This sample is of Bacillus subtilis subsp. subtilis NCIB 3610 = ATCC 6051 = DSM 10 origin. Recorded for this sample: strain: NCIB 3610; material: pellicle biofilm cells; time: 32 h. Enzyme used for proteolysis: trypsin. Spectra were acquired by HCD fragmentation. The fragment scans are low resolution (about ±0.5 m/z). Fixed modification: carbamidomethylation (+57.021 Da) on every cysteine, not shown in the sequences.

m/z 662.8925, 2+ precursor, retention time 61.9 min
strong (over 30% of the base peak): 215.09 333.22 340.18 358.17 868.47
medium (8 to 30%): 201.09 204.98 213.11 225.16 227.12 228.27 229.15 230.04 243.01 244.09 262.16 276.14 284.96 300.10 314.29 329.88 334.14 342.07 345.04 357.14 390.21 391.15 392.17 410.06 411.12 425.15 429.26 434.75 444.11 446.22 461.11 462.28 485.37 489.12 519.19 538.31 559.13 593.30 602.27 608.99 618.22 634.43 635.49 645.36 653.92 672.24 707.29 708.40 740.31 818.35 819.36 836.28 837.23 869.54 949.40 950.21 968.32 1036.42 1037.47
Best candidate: ELDVPVIDLLAK
Probability: 0.98
Mods: none
Chemical formula: C61H105N13O19
Calculated mass: 1323.7650 Da
Error: +4.1 ppm
Explained intensity: 33%
Bond coverage: 6 of 11
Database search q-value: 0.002
Protein: Rhamnogalacturonan acetylesterase RhgT (rhgT, O31523)
Precursor neutral mass: 1323.770 Da
Stretches of unproven order: E1-L2, P5-V6, L9-K12
Fragment matches:
y4: 444.11
y5 +D: 559.13
y6 +I: 672.24
y8 +PV: 868.47
y8++: 434.75
b2 +EL: 243.01
b3 +D: 358.17
b2-H2O: 225.16
b3-H2O: 340.18
a2: 215.09
parent-H2O++: 653.92
y8 isotope: 869.54